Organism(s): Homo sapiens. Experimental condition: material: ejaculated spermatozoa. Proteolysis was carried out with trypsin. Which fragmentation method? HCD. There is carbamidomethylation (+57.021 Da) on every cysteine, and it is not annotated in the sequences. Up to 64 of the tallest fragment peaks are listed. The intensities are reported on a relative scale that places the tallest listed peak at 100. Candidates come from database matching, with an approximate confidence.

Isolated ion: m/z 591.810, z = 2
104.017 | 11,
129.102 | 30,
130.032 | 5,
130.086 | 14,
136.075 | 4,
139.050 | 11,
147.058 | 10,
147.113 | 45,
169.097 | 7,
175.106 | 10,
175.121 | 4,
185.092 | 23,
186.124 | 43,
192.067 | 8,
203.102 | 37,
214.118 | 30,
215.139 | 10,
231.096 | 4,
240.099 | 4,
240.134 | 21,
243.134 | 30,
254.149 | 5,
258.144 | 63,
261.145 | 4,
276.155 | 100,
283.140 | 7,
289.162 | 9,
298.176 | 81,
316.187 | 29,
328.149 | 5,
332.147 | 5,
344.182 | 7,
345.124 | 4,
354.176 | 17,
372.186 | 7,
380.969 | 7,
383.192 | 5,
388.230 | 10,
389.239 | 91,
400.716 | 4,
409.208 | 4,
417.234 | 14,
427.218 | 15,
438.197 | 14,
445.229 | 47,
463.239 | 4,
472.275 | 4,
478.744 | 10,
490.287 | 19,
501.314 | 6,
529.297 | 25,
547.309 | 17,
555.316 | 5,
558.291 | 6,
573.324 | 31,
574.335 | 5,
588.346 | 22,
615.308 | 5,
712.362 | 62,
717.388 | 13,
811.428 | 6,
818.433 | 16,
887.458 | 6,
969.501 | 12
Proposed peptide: NVSAVPGPADQK 99%
PTMs: none | Theoretical neutral mass: 1181.6041 Da | Intensity explained: 31% | Backbone bonds with an ion: 6 of 11 | Measured neutral mass: 1181.605 Da
Fragment assignments:
- 129.102: y1-H2O
- 130.086: y1-NH3
- 147.113: y1
- 186.124: a2
- 214.118: b2
- 254.149: internal VPG
- 258.144: y2-NH3
- 283.140: b3-H2O
- 354.176: b4-H2O
- 372.186: b4
- 438.197: internal PGPAD
- 558.291: y5
- 615.308: y6
- 712.362: y7
- 811.428: y8
- 969.501: y10